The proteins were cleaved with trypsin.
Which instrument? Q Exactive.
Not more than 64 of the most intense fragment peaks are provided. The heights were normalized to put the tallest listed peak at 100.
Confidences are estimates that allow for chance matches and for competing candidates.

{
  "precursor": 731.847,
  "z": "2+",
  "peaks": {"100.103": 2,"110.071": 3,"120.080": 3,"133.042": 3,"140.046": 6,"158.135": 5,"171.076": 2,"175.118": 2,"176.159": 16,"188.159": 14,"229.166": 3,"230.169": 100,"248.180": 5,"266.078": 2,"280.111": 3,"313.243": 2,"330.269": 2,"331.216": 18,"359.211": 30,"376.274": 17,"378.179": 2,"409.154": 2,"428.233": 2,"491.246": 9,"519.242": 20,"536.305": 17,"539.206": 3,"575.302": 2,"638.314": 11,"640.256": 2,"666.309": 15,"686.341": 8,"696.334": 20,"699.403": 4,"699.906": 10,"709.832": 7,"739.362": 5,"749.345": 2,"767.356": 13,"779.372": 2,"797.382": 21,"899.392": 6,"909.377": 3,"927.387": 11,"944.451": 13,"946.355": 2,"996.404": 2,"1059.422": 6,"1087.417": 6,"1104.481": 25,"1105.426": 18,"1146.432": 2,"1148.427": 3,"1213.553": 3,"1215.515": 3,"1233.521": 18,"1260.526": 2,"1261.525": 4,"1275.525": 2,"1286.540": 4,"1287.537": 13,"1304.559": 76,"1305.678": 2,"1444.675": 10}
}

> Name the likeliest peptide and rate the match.
(+229.16)-EC(+57.02)FTC(+57.02)C(+57.02)K(+229.16) 0.99

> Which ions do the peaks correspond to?
  120.080 imm(F)
  133.042 imm(C(cam))
  230.169 tag ion
  331.216 a(1)
  359.211 b(1)
  376.274 y(1)
  409.154 internal-C(+57.02)FT
  491.246 a(2)
  519.242 b(2)
  536.305 y(2)
  638.314 a(3)
  666.309 b(3)
  696.334 y(3)
  739.362 a(4)
  749.345 b(4)-H2O
  767.356 b(4)
  779.372 y(4)-H2O
  797.382 y(4)
  899.392 a(5)
  909.377 b(5)-H2O
  927.387 b(5)
  944.451 y(5)
  1059.422 a(6)
  1087.417 b(6)
  1104.481 y(6)